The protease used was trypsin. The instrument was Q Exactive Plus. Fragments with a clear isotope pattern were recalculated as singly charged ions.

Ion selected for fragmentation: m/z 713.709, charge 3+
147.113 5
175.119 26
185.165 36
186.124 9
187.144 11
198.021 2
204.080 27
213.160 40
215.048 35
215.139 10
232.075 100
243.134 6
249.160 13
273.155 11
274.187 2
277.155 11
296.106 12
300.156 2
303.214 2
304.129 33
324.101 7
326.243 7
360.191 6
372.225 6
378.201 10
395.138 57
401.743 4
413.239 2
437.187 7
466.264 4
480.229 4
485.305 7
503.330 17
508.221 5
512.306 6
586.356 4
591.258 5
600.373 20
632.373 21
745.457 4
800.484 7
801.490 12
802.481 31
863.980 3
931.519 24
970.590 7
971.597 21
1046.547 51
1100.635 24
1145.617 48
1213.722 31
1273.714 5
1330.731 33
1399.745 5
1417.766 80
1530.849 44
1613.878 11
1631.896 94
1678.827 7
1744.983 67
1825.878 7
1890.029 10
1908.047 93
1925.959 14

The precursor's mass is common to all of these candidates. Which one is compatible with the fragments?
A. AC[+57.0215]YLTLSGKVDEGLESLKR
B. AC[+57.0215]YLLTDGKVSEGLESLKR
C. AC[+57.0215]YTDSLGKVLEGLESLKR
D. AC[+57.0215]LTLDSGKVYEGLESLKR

AC[+57.0215]YLTLSGKVDEGLESLKR, labeled A.

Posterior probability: 99%
Interpreted peaks:
* 175.119 = y1
* 303.214 = y2
* 503.330 = y4
* 632.373 = y5
* 745.457 = y6
* 802.481 = y7
* 401.743 = y7++
* 931.519 = y8
* 466.264 = y8++
* 1046.547 = y9
* 1145.617 = y10
* 1273.714 = y11
* 1330.731 = y12
* 1417.766 = y13
* 1530.849 = y14
* 1631.896 = y15
* 1744.983 = y16
* 1908.047 = y17
* 232.075 = b2
* 395.138 = b3
* 508.221 = b4
* 1399.745 = y13-H2O
* 1613.878 = y15-H2O
* 1890.029 = y17-H2O
* 591.258 = b5-H2O
* 204.080 = a2
* 480.229 = a4
* 186.124 = int(GK)
* 187.144 = int(LT-CO)
* 215.139 = int(LT)
* 243.134 = int(LE)
* 249.160 = int(YL-CO)
* 273.155 = int(SGK)
* 277.155 = int(YL)
* 296.106 = int(C[+57.0215]Y-CO)
* 300.156 = int(EGL)
* 324.101 = int(C[+57.0215]Y)
* 360.191 = int(YLT-H2O)
* 372.225 = int(SGKV)
* 378.201 = int(YLT)
* 437.187 = int(C[+57.0215]YL)